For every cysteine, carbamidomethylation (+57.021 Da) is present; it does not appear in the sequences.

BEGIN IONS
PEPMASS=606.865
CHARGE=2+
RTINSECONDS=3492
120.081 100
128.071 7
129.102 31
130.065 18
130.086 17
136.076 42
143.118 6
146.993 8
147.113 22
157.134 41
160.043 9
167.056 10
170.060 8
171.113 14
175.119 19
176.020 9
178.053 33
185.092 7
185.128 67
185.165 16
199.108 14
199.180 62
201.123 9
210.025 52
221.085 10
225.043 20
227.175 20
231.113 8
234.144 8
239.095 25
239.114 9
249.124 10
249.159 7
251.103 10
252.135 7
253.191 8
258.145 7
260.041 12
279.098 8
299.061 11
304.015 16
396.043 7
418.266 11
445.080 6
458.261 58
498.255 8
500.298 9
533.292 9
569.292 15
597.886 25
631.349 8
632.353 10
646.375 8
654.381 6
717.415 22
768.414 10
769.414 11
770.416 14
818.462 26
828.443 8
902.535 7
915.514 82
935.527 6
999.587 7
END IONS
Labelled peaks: {"y9": 915.514, "b2": 185.128, "y9^2": 458.261, "a2": 157.134, "y1-H2O": 129.102, "y8": 818.462, "y1": 147.113, "y7": 717.415, "y1-NH3": 130.086, "int PTALDA": 569.292, "y4": 418.266, "y5": 533.292, "int PTALD": 498.255, "y6": 646.375, "y2": 234.144}
Match: ALIPTALDALSK 0.80; or ALLPTALDALSK 0.15
Mass alone cannot separate the I and L versions.

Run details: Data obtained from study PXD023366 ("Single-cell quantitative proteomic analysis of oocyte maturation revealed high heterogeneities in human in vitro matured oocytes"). Sample organism: Homo sapiens. The sample: material: oocyte (single cell); time: metaphase II; treatment: in vivo maturation. Peptides were generated by digestion with trypsin. The fragmentation method was HCD, and the measurements were made on Q Exactive HF.